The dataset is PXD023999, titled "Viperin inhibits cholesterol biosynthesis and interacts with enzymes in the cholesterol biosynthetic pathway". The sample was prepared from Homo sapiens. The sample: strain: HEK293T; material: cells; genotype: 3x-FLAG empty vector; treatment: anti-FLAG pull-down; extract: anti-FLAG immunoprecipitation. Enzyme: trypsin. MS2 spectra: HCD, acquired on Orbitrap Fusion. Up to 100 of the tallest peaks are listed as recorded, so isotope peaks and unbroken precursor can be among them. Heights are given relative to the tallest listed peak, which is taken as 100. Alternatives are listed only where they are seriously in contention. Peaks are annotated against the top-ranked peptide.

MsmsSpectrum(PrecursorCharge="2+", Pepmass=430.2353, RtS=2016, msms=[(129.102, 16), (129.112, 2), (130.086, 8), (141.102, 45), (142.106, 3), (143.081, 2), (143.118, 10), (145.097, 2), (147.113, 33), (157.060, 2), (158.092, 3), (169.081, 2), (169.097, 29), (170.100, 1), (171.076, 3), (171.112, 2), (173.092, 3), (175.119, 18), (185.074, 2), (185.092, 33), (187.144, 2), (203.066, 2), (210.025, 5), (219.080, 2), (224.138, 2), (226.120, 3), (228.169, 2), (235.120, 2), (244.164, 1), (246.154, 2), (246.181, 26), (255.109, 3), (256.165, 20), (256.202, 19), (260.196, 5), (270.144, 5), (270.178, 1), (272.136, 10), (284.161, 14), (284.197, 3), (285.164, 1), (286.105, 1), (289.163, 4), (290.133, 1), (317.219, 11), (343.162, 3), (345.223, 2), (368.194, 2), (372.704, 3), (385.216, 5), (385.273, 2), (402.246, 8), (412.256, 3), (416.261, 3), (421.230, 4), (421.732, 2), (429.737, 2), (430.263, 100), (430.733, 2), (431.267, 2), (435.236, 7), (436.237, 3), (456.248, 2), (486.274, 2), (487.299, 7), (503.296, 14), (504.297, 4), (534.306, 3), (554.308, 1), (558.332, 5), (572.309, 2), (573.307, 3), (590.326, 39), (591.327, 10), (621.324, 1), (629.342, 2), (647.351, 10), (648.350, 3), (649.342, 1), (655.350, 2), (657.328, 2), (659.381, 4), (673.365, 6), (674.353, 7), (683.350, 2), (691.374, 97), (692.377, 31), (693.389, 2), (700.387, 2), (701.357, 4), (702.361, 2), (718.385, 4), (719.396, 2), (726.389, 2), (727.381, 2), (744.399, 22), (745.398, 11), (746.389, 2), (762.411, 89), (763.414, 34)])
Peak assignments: 129.112 is immonium R | 141.102 is a2 | 142.106 is a2 isotope | 145.097 is AT-CO internal | 158.092 is y1-NH3 | 169.097 is b2 | 170.100 is b2 isotope | 173.092 is AT internal | 175.119 is y1 | 270.144 is b3 | 272.136 is y2-NH3 | 289.163 is y2 | 290.133 is TST internal | 372.704 is y7-H2O 2+ | 385.216 is y3-NH3 | 402.246 is y3 | 421.230 is parent-H2O 2+ | 421.732 is parent-H2O 2+ isotope | 503.296 is y4 | 504.297 is y4 isotope | 572.309 is y5-H2O | 590.326 is y5 | 591.327 is y5 isotope | 673.365 is y6-H2O | 674.353 is y6-NH3 | 691.374 is y6 | 692.377 is y6 isotope | 744.399 is y7-H2O | 745.398 is y7-H2O isotope | 762.411 is y7 | 763.414 is y7 isotope
Rank 1: PATSTLNR - 0.99
Modifications: none | Elemental formula: C35H62N12O13 | Mass error: +0.1 ppm | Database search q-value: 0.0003 | Protein's organism: Homo sapiens | Precursor neutral mass: 858.456 Da | Stretches of unproven order: none